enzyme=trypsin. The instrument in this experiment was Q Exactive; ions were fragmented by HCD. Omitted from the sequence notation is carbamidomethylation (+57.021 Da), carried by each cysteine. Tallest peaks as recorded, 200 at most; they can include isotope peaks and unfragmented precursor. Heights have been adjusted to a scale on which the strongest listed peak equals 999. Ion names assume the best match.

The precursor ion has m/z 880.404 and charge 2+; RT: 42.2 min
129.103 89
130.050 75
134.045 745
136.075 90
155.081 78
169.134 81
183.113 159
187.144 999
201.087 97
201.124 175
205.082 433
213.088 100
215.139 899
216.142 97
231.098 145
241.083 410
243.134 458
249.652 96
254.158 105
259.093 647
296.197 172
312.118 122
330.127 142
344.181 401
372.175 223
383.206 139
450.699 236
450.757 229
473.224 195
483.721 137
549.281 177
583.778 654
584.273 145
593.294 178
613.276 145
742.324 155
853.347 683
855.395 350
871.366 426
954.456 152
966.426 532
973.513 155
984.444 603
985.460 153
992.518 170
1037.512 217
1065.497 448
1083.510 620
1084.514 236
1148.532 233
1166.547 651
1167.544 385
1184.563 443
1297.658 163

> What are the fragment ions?
134.05 y1 | 205.08 y2 | 383.21 b3 | 742.32 b6 | 871.37 b7 | 984.44 b8 | 1083.51 b9 | 1184.56 b10 | 1297.66 b11 | 853.35 b7-H2O | 966.43 b8-H2O | 483.72 b8-H2O^2+ | 1065.50 b9-H2O | 1166.55 b10-H2O | 583.78 b10-H2O^2+ | 183.11 int. VT-H2O | 187.14 int. TL-CO | 201.09 int. EA | 201.12 int. VT | 215.14 int. TL | 231.10 int. EE-CO | 241.08 int. EE-H2O | 243.13 int. EL | 259.09 int. EE | 312.12 int. EEA-H2O | 330.13 int. EEA | 344.18 int. TLE | 372.18 int. LEE | 473.22 int. TLEE | 613.28 int. PRPM[Oxidation]D | 216.14 int. TL 13C | 1084.51 b9 13C | 1167.54 b10-H2O 13C

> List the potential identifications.
EPRPM[Oxidation]DELVTLEEAD 95%

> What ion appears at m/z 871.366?
Ion b7 is the peak at m/z 871.366: the first 7 residues (EPRPMDE), charge 1+.

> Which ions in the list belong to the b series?
b3, b6, b7, b8, b9, b10 and b11.

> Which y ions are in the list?
y1 and y2.

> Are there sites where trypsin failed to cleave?
Zero.